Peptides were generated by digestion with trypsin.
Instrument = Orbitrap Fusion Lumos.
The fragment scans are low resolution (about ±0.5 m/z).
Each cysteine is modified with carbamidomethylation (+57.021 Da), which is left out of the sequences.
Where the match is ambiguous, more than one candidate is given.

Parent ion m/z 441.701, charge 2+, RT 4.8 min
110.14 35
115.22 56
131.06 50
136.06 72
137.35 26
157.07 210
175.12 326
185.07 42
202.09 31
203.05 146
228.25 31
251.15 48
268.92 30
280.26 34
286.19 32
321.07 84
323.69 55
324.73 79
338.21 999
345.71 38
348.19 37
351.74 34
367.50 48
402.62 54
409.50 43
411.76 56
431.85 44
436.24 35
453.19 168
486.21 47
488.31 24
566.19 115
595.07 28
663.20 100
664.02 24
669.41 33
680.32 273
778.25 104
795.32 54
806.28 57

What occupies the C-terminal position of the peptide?
R = arginine.

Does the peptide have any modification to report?
No, none.

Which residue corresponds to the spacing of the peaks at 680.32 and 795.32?
Between the peaks lies a gap of 115.00, matching aspartate (D), for which the residue mass is 115.03.

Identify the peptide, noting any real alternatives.
SDNLDYR
Confidence: high, 99%

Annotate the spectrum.
y2 (338.21) | y1 (175.12) | y5 (680.32) | y1-H2O (157.07) | y3 (453.19) | b2 (203.05) | y4 (566.19) | y6-NH3 (778.25) | y5-NH3 (663.20) | y2-NH3 (321.07) | imm Y (136.06) | y6 (795.32) | b2-H2O (185.07) | y3-NH3 (436.24) | y5-NH3 isotope (664.02)

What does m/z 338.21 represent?
The peak at m/z 338.21 is y2: the last 2 residues (YR), charge 1+.

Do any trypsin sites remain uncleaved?
The peptide contains none.

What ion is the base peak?
The ion observed at m/z 338.21 is y2. It represents the last 2 residues (YR), charge 1+.

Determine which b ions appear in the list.
b2.